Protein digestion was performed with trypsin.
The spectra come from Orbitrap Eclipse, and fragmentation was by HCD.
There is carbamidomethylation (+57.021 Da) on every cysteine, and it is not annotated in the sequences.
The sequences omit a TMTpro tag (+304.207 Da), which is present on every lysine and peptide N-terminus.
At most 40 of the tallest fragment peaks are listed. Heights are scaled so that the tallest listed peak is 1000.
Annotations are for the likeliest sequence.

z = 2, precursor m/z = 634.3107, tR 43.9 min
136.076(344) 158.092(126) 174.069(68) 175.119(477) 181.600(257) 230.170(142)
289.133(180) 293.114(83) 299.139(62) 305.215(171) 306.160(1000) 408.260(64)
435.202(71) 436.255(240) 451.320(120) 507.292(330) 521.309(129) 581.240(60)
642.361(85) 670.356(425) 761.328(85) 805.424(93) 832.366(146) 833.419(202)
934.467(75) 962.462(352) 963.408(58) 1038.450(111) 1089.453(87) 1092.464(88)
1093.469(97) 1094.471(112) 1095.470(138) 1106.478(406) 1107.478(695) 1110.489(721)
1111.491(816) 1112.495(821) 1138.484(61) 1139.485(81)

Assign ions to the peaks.
306.16 = y2, 175.12 = y1, 670.36 = b3, 962.46 = b5, 136.08 = immonium Y, 507.29 = b2, 436.26 = b1, 833.42 = b4, 289.13 = y2-NH3, 305.22 = whole tag, 832.37 = y6, 158.09 = y1-NH3, 805.42 = a4, 642.36 = a3, 761.33 = y5, 293.11 = int. YE, 934.47 = a5, 435.20 = y3, 408.26 = a1, 581.24 = y4-NH3

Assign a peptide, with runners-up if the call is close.
1. MAYYEMR	0.99

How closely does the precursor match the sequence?
+0.5 ppm, based on a calculated m/z of 634.3104.

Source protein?
N-acylneuraminate cytidylyltransferase (Cmas, Q99KK2), residues 233 to 239.

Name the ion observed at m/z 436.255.
The m/z 436.255 peak is b1, meaning the first residue (M), charge 1+.